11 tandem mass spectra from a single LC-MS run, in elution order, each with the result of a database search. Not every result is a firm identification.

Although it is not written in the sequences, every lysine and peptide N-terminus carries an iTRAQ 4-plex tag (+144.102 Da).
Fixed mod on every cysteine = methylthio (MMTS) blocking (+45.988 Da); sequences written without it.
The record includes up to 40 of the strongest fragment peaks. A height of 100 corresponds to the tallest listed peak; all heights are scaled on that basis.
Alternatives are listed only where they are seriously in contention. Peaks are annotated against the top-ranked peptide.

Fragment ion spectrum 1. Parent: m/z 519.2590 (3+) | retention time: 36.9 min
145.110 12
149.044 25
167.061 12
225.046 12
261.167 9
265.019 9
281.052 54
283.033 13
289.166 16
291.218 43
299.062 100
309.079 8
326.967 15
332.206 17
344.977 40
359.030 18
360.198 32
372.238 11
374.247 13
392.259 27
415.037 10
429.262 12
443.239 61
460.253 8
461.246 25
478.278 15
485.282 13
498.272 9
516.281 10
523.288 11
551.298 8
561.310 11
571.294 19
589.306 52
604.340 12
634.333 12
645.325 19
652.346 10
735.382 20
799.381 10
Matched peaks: 145.110: cleaved tag, 261.167: a2, 289.166: b2, 291.218: y1, 332.206: a3, 360.198: b3, 374.247: y2-H2O, 392.259: y2, 443.239: b4-H2O, 461.246: b4, 561.310: a5, 571.294: b5-H2O, 589.306: b5, 634.333: y4-H2O, 652.346: y4, 735.382: y5-CH4SO, 799.381: y5
Best candidate: GSATQPAM(+15.99)EMTK
Reliability: 0.99

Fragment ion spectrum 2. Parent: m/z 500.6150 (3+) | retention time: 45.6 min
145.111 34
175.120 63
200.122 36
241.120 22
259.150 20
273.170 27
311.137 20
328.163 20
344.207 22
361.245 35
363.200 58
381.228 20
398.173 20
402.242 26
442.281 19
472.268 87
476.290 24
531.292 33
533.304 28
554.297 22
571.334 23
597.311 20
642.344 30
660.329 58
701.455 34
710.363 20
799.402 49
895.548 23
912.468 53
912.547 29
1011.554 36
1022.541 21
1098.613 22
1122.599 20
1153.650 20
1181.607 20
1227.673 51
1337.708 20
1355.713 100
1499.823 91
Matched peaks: 145.111: cleaved tag, 175.120: y1, 273.170: b1, 344.207: b2, 402.242: y3, 472.268: b3, 531.292: y4, 554.297: b4-NH3, 571.334: b4, 660.329: y5, 799.402: y6-NH3, 1011.554: y8-NH3, 1098.613: b8, 1227.673: y10
Best candidate: QAQVLREENLR
Reliability: 0.80
Could also be: QAQVLREENIR (0.20)
The sequence fits with Ile and with Leu.

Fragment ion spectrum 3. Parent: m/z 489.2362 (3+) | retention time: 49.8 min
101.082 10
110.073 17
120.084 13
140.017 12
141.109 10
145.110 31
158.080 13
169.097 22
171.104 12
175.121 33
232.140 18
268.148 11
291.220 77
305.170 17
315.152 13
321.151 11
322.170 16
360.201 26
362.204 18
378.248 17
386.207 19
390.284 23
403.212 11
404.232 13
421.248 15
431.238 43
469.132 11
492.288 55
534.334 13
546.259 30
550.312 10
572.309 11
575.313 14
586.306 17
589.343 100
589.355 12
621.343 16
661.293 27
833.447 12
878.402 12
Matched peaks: 145.110: cleaved tag, 169.097: int PA, 175.121: y1, 232.140: b1, 360.201: b2, 403.212: y7++, 404.232: y3-NH3, 421.248: y3, 431.238: b3, 492.288: y4, 546.259: b4, 572.309: y5-NH3, 589.343: y5, 661.293: b5
Best candidate: SQADDTDPAVFR
Reliability: 0.99

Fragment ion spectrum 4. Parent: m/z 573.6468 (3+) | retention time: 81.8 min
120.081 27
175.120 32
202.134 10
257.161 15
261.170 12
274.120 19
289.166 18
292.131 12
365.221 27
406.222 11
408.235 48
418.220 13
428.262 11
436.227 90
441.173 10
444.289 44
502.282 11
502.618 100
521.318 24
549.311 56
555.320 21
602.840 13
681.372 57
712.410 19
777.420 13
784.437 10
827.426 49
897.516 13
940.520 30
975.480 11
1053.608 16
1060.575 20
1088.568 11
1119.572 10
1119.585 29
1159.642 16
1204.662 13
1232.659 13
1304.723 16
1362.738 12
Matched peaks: 120.081: imm(F), 175.120: y1, 428.262: y8++, 555.320: y11-H2O++, 602.840: b10++, 681.372: y13++, 777.420: b6, 1204.662: b10
Best candidate: RGFSANSARLPGVSR
Reliability: 0.90

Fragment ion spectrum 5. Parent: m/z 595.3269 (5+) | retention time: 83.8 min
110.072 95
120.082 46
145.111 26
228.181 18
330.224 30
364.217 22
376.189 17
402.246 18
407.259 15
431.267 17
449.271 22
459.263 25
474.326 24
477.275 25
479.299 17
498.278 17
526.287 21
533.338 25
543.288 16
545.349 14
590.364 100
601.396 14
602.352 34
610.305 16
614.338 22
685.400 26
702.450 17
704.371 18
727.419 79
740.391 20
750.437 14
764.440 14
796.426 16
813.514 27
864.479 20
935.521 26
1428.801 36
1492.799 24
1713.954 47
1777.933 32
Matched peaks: 110.072: imm(H), 120.082: imm(F), 330.224: int GK, 364.217: y5++, 402.246: int KE, 459.263: y7-H2O++, 474.326: b2, 498.278: b11+++, 533.338: y3, 590.364: y4, 727.419: y5, 864.479: y6, 935.521: y7, 1492.799: b11, 1713.954: b14-CH4SO, 1777.933: b14
Best candidate: GKAGM(+15.99)KPTSEGVADFLAHHGKEL
Reliability: 0.90

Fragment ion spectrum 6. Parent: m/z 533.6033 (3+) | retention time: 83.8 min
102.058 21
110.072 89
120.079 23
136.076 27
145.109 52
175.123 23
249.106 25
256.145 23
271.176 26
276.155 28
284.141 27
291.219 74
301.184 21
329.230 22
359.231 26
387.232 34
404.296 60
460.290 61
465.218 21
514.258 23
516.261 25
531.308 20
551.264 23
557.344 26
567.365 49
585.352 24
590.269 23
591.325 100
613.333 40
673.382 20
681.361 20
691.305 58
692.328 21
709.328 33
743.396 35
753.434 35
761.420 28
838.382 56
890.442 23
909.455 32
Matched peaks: 145.109: cleaved tag, 271.176: y2-NH3, 276.155: b1, 460.290: y4, 516.261: y10-NH3++, 551.264: b4, 590.269: b5-H2O, 591.325: y5, 673.382: y6-NH3, 709.328: b6, 761.420: y7, 838.382: b7
Best candidate: MTSSGTEAVMTAIR
Reliability: 0.90

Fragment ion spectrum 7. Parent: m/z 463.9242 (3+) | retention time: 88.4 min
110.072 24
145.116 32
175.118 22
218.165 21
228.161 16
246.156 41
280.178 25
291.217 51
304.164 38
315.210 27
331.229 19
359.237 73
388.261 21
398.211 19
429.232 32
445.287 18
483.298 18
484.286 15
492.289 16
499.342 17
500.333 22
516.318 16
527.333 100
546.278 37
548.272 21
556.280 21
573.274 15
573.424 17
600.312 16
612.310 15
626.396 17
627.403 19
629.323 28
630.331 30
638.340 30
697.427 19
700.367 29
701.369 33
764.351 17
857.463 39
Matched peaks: 175.118: y1, 218.165: a1, 246.156: b1, 304.164: y2, 359.237: b2, 527.333: b4, 546.278: y4, 626.396: b5, 629.323: y5-CH4SO, 697.427: b6, 764.351: y6
Best candidate: TLPAVAM(+15.99)LEER
Reliability: 0.99

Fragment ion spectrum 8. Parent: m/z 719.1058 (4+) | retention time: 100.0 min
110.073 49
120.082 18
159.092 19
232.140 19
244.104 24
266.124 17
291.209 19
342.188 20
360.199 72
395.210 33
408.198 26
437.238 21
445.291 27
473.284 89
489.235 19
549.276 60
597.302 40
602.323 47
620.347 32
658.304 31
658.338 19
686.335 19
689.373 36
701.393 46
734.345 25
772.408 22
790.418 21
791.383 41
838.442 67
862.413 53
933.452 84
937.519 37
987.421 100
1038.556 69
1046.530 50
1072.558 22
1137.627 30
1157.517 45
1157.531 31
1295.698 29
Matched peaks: 110.073: imm(H), 159.092: imm(W), 232.140: b1, 266.124: int AGH, 395.210: b2, 408.198: b6++, 549.276: b4, 597.302: y5, 658.338: a5, 686.335: b5, 734.345: y6, 791.383: y7, 862.413: y8, 933.452: y9, 987.421: b8, 1046.530: y10, 1157.531: b10
Best candidate: SYPGHEGDIGWIDQQIAAGHAYSTR
Reliability: 0.90

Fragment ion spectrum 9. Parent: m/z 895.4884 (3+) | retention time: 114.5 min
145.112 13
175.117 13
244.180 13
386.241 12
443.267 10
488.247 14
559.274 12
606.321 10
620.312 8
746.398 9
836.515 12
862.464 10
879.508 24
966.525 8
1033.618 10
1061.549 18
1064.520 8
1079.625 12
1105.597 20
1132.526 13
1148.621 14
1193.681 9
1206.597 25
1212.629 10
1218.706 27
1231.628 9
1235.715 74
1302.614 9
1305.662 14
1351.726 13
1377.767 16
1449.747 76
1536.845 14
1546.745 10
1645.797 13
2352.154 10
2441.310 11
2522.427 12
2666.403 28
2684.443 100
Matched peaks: 175.117: y1, 244.180: b1, 443.267: b4, 746.398: b7-H2O, 879.508: y7-NH3, 1105.597: y9-NH3, 1148.621: b10, 1212.629: y22-NH3++, 1218.706: y10-NH3, 1235.715: y10, 1449.747: b13, 1536.845: y13, 2441.310: y22, 2684.443: parent
Best candidate: VAAGYSAIRDVSDLPEPLRNQIR
Reliability: 0.60
Could also be: other (0.40)

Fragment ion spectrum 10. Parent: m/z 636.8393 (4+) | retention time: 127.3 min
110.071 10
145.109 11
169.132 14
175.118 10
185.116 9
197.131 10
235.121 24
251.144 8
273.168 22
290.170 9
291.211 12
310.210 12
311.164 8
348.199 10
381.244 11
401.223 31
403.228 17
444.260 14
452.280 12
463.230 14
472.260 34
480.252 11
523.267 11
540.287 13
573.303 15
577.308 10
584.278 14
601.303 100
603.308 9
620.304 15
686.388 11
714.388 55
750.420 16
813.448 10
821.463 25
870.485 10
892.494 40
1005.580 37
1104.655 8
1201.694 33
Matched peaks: 110.071: imm(H), 145.109: cleaved tag, 175.118: y1, 273.168: b1, 310.210: int PVL, 348.199: int IPH, 401.223: b2, 403.228: y3, 444.260: y12+++, 463.230: int PHLD, 472.260: b3, 523.267: y4-NH3, 540.287: y4, 584.278: b4-NH3, 601.303: b4, 620.304: y5-NH3, 686.388: a5, 714.388: b5, 750.420: y6, 813.448: b6, 821.463: y7, 870.485: b7, 892.494: y8, 1005.580: y9, 1104.655: y10, 1201.694: y11
Best candidate: QQAELVGAGDTEPVLAAIPHLDR
Reliability: 0.99

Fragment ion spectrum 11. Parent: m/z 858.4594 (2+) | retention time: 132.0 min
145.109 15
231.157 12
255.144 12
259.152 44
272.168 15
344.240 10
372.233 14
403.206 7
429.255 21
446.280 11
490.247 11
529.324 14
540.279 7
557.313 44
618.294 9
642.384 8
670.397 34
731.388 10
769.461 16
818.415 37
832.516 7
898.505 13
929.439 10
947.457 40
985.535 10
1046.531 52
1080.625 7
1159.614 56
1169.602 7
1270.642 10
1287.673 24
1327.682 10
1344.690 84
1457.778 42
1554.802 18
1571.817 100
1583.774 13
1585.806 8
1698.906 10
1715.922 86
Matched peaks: 145.109: cleaved tag, 231.157: a1, 255.144: y2-NH3, 259.152: b1, 272.168: y2, 344.240: a2, 372.233: b2, 403.206: y3, 429.255: b3, 490.247: y4, 540.279: b4-NH3, 557.313: b4, 618.294: y5, 670.397: b5, 731.388: y6, 769.461: b6, 818.415: y7, 898.505: b7, 929.439: y8-H2O, 947.457: y8, 985.535: b8, 1046.531: y9, 1080.625: b9-H2O, 1159.614: y10, 1270.642: y11-NH3, 1287.673: y11, 1327.682: y12-NH3, 1344.690: y12, 1457.778: y13, 1715.922: parent
Best candidate: NIGQLVESLQSMPR
Reliability: 0.99

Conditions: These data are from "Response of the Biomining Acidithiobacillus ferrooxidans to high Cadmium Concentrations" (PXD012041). Taxon: Acidithiobacillus ferrooxidans ATCC 53993. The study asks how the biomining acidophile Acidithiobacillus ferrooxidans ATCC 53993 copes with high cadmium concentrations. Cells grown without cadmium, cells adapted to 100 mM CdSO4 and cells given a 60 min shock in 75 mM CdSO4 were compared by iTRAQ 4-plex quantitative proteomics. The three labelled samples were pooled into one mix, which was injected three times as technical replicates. Experimental condition: strain: ATCC 53993; material: cells; itraq mix: control (114), adapted to 100 mM CdSO4 (115), 60 min shock in 75 mM CdSO4 (116). Digestion was done with trypsin. Spectrometer: TripleTOF 5600.